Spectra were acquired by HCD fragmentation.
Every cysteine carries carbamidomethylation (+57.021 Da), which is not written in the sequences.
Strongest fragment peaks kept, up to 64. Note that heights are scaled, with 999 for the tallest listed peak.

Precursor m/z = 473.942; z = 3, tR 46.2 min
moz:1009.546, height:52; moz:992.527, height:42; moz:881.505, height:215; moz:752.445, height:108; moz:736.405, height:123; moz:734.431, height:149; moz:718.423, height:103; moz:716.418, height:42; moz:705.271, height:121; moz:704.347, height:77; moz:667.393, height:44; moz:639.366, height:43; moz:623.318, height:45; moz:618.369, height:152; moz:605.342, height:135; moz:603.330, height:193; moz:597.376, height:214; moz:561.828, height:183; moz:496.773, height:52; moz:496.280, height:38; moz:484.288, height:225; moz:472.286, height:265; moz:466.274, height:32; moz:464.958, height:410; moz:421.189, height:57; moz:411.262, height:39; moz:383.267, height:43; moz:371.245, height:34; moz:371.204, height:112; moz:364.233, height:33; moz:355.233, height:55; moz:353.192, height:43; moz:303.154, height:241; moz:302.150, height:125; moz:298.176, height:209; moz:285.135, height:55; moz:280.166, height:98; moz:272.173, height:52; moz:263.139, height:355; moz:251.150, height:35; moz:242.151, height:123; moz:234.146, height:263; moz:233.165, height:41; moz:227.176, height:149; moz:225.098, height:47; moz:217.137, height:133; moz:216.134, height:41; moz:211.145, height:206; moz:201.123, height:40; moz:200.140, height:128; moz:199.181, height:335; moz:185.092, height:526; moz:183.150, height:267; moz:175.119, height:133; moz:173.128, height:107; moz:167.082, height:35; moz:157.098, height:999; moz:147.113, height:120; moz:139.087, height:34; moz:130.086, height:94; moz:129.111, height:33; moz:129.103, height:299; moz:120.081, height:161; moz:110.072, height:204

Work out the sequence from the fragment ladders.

The precursor ion (m/z 473.942, charge 3+) has a neutral mass of 1418.804 Da.

y-ion ladder, read starting at the C-terminus, from H2O plus a proton (19.018):
y1 147.113: +128.095 = K
y2 234.146: +87.033 = S
y3 371.204: +137.058 = H
y4 484.288: +113.084 = L/I
y5 597.376: +113.088 = L/I
y6 734.431: +137.055 = H
y7 881.505: +147.074 = F
y8 1009.546: +128.041 = Q
Going from the last y ion to the whole peptide (MH+): 410.27 = unidentified residues

With a proton (1.007) as the starting point, the b ladder from the N-terminus reads:
b2 185.092: +184.085 = possibly P + S (order not shown)
b3 298.176: +113.084 = L/I
b4 411.262: +113.086 = L/I

These steps get as far as <184.085>LLQFHLLHSK, leaving the gaps open. L stands for leucine or isoleucine, which have the same mass.

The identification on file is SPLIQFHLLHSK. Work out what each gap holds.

184.085: SP, 184.085 by calculation
Calculated mass 1418.803 Da; observed 1418.804 Da.

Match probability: 99%
Fragment annotation: 110.072 = imm. H, 120.081 = imm. F, 129.103 = y1-H2O, 130.086 = y1-NH3, 147.113 = y1, 157.098 = a2, 167.082 = b2-H2O, 183.150 = internal PL-CO, 185.092 = b2, 199.181 = internal LI-CO, 211.145 = internal PL, 216.134 = y2-H2O, 225.098 = internal HS, 227.176 = internal LI, 234.146 = y2, 242.151 = internal IQ, 251.150 = internal HL, 280.166 = b3-H2O, 285.135 = internal FH, 298.176 = b3, 353.192 = y3-H2O, 355.233 = internal LIQ, 364.233 = internal HLL, 371.204 = y3, 383.267 = a4, 411.262 = b4, 466.274 = y4-H2O, 484.288 = y4, 496.280 = y8-H2O++, 496.773 = y8-NH3++, 561.828 = y9++, 597.376 = y5, 618.369 = y10++, 716.418 = y6-H2O, 734.431 = y6, 881.505 = y7, 992.527 = y8-NH3, 1009.546 = y8